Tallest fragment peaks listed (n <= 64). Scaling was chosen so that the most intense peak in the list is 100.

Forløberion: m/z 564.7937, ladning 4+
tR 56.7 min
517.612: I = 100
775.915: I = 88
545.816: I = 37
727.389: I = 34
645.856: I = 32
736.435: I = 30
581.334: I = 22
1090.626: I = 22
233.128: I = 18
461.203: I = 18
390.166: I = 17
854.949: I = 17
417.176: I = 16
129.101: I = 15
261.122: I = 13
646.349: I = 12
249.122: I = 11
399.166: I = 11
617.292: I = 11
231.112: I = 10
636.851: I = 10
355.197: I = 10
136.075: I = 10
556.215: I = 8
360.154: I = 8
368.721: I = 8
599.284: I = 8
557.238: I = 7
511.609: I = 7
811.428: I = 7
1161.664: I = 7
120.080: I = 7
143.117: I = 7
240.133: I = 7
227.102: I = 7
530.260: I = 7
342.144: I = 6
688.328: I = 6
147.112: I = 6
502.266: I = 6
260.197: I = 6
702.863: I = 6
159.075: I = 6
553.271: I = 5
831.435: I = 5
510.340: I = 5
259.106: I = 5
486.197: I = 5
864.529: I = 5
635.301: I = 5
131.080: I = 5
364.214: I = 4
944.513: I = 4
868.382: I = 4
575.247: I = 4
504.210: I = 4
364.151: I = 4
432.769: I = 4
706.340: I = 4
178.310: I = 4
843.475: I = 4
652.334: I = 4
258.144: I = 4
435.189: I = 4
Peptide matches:
* EFTGISAPYEAPEKPELHIK	medium, 65%
* EFTGISAPYEAPEKPEIHIK	very low, 30%
I/L variants: identical fragment masses.
Neutral mass: 2255.146 Da
Fragment matches, assuming the first: 517.612 y13 3+; 775.915 y13 2+; 545.816 y9 2+; 727.389 y12 2+; 645.856 y11 2+; 736.435 y6; 581.334 y10 2+; 1090.626 y9; 233.128 int. PY-CO; 461.203 int. APYE; 390.166 int. PYE; 854.949 y15 2+; 417.176 b4-H2O; 129.101 y1-H2O; 261.122 int. PY; 249.122 a2; 617.292 b6-H2O; 636.851 y11-H2O 2+; 355.197 int. PEK; 136.075 imm Y; 360.154 b3-H2O; 368.721 y6 2+; 811.428 y14 2+; 1161.664 y10; 120.080 imm F; 240.133 int. EK-H2O; 227.102 int. PE; 530.260 b5-H2O; 688.328 b7-H2O; 147.112 y1; 260.197 y2; 159.075 int. TG; 510.340 y4; 259.106 b2-H2O; 864.529 y7; 635.301 b6; 131.080 int. TG-CO; 364.214 y9 3+; 364.151 int. YEA; 432.769 y7 2+; 706.340 b7; 258.144 int. EK; 435.189 b4

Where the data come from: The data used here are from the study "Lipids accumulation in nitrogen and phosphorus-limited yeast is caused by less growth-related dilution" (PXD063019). The study's record names Yarrowia lipolytica and Rhodotorula toruloides. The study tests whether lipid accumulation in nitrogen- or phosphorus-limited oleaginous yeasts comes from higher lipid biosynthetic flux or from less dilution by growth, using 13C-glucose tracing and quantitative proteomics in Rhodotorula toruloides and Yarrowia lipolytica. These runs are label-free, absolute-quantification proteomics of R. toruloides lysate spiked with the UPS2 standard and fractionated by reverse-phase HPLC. The sample: strain: IFO0880; material: cells; method: label-free data-dependent acquisition, Orbitrap Fusion Lumos. The peptides result from digestion with trypsin. How were the ions fragmented? By HCD.